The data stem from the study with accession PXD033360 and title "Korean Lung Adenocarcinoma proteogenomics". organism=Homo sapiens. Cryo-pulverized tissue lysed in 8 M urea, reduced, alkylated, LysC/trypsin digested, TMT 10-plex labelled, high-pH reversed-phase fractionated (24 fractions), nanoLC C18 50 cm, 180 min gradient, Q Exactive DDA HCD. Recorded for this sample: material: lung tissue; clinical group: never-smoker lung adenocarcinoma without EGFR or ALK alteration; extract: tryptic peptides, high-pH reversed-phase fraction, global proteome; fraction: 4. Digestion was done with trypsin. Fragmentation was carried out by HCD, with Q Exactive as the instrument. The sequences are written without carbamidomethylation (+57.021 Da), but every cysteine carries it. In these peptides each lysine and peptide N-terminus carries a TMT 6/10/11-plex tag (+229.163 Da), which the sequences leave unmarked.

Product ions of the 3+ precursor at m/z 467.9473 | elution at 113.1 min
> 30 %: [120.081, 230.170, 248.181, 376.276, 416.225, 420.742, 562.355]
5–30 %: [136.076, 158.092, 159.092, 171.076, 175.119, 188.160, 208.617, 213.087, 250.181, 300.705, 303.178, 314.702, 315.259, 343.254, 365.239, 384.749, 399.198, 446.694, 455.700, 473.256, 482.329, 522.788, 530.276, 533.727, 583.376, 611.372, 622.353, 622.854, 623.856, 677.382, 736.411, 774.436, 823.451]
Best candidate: LREPDWK, 99%
PTMs: only the fixed ones | Molecular formula: C59[13C]8H106N14[15N]2O16 | Calculated mass: 1400.8182 Da | Share of listed intensity explained: 50% | Cleavages seen: 6 of 6
Peak labels: intact tag at 230.170 | y1 at 376.276 | y2 at 562.355 | b5²⁺ at 420.742 | b3-NH3 at 611.372 | b2-NH3 at 482.329 | b1 at 343.254 | b2²⁺ at 250.181 | immonium W at 159.092 | y4 at 774.436 | b5-NH3 at 823.451 | y3 at 677.382 | a1 at 315.259 | b3²⁺ at 314.702